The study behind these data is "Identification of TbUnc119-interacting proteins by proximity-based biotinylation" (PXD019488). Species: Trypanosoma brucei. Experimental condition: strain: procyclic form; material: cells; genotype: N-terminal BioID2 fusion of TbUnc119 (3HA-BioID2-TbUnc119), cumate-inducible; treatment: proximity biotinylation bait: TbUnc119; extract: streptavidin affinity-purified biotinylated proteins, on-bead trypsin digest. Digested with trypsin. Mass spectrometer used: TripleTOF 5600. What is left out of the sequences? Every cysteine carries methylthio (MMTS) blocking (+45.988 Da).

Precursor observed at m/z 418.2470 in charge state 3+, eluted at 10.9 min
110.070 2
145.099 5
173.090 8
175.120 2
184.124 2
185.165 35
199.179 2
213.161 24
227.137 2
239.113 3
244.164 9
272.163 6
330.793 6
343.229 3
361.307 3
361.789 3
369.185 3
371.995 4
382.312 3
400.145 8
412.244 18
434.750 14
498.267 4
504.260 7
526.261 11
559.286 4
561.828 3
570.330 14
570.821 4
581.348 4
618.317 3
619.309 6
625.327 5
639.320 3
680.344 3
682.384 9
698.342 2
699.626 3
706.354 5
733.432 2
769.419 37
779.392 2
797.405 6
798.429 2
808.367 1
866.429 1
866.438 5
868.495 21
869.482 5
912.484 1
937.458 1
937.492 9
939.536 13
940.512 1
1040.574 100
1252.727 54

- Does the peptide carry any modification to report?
  No, nothing to report.

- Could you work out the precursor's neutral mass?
  The calculation (m/z − 1.00728) × 3 returns 1251.719 Da.

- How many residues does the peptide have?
  Peptide length = 12 residues.

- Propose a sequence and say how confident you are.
  * LVTAVSTTHVPK | confident

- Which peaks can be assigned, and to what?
  immonium H	110.070
a(2)	185.165
b(2)	213.161
y(2)-NH3	227.137
internal TH	239.113
y(2)	244.164
internal VTA	272.163
y(3)	343.229
parent-H2O^3+	412.244
y(8)^2+	434.750
y(11)^2+	570.330
y(5)	581.348
y(6)	682.384
y(7)	769.419
y(8)	868.495
y(9)	939.536
y(10)	1040.574
parent	1252.727

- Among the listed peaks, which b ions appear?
  b2.

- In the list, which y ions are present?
  y2, y3, y5, y6, y7, y8, y9, y10 and y11.